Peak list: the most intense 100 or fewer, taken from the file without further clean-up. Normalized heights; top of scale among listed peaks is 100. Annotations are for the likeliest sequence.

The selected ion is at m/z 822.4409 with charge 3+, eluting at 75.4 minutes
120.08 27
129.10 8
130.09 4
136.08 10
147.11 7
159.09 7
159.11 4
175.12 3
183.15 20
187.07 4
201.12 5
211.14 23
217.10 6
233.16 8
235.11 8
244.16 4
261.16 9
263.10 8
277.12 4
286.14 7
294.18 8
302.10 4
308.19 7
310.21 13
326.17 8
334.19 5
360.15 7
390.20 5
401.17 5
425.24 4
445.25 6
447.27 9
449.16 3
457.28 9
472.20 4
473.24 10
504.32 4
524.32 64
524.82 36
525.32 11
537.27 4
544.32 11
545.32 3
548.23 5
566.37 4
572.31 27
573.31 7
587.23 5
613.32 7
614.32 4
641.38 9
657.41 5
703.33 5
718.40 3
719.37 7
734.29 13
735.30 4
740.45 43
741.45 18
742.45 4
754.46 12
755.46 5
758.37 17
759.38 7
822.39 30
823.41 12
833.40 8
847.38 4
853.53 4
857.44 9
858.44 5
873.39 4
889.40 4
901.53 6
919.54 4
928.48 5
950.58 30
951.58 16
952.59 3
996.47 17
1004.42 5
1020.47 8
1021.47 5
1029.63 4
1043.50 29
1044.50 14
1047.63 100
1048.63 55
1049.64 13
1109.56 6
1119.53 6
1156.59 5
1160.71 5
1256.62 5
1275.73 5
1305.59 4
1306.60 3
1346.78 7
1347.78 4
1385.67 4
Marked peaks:
| m/z | ion |
|---|---|
| 147.11 | y1 |
| 294.18 | y2 |
| 544.32 | y4 |
| 740.45 | y6 |
| 853.53 | y7 |
| 950.58 | y8 |
| 1047.63 | y9 |
| 524.32 | y9(2+) |
| 1160.71 | y10 |
| 1275.73 | y11 |
| 1346.78 | y12 |
| 263.10 | b2 |
| 360.15 | b3 |
| 473.24 | b4 |
| 572.31 | b5 |
| 719.37 | b6 |
| 1020.47 | b9 |
| 1119.53 | b10 |
| 1305.59 | b12 |
| 129.10 | y1-H2O |
| 130.09 | y1-NH3 |
| 235.11 | a2 |
| 445.25 | a4 |
| 183.15 | internal PL-CO |
| 187.07 | internal GE |
| 211.14 | internal PL |
| 233.16 | internal IF-CO |
| 261.16 | internal IF |
| 286.14 | internal GEV |
| 302.10 | internal DGE |
| 308.19 | internal IPP |
| 310.21 | internal PLV |
| 326.17 | internal DPL |
| 334.19 | internal PVH |
| 401.17 | internal DGEV |
| 425.24 | internal DPLV |
| 447.27 | internal IPVH |
| 449.16 | internal FDGE |
| 457.28 | internal PLVF |
| 504.32 | internal PPIPV |
| 641.38 | internal PPIPVH |
| 657.41 | internal PIPVHI |
| 120.08 | Imm-F |
| 524.82 | y9(2+) iso1 |
| 525.32 | y9(2+) iso2 |
| 545.32 | y4 iso1 |
| 573.31 | b5 iso1 |
| 741.45 | y6 iso1 |
| 742.45 | y6 iso2 |
| 951.58 | y8 iso1 |
| 952.59 | y8 iso2 |
| 1021.47 | b9 iso1 |
| 1048.63 | y9 iso1 |
| 1049.64 | y9 iso2 |
| 1306.60 | b12 iso1 |
| 1347.78 | y12 iso1 |
Assignment: FDPLVFDGEVADIPPIPVHIFK (confident, 99%)
Modifications: none; Calculated mass: 2464.3042 Da; Bonds covered: 16 of 21; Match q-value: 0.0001; Protein match: Acyl protein synthase/acyl-CoA reductase RfbN (VC_0251, Q9KV99); Order not fixed by the main ion series: F1-D2, D7-E9, P17-V18, H19-I20

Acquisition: Sample from Vibrio cholerae O1 biovar El Tor str. N16961. Conditions of this sample: material: cell lysate immunoprecipitate; genotype: wild type with SPA-tagged vcdP over-expression plasmid; treatment: anti-FLAG pull-down; medium: LB; time: mid-log phase. The sample was digested using trypsin. These are HCD spectra acquired on Q Exactive Plus.